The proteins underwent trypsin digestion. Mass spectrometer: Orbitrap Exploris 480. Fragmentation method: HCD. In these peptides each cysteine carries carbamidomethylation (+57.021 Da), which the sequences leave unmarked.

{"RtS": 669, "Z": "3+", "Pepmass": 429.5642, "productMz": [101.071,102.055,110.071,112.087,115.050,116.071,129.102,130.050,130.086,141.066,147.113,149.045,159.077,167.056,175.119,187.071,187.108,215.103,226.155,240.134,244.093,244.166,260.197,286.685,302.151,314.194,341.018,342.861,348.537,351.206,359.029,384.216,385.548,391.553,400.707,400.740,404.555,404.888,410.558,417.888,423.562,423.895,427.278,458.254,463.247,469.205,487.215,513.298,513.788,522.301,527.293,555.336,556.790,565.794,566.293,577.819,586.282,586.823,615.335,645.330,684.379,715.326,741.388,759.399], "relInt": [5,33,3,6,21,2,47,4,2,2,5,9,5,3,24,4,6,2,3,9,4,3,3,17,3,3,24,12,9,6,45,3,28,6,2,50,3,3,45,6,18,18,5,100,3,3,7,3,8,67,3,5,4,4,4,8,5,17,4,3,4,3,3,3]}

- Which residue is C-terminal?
  Arginine (R).

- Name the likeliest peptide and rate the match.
  GGEKDVEQIRR (0.99)

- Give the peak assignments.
  - y1, 175.12
- y4^2, 286.69
- y5^2, 351.21
- y6^2, 400.74
- y7^2, 458.25
- y8^2, 522.30
- y8^3, 348.54
- y9^2, 586.82
- y9^3, 391.55
- y10^2, 615.34
- y10^3, 410.56
- b2, 115.05
- b3, 244.09
- b5, 487.22
- b6, 586.28
- b7, 715.33
- b10^2, 556.79
- y2-17, 314.19
- y3-17, 427.28
- y4-17, 555.34
- y5-17, 684.38
- y8-18^2, 513.30
- y8-17^2, 513.79
- y9-18^2, 577.82
- b5-18, 469.21
- prec-18^3, 423.56
- internal-GE-28, 159.08
- internal-GE, 187.07
- internal-DV-28, 187.11
- internal-DV, 215.10
- internal-EQIR, 527.29
- imm Q, 101.07
- imm E, 102.06
- imm R-17, 112.09
- prec-18^3 13C, 423.90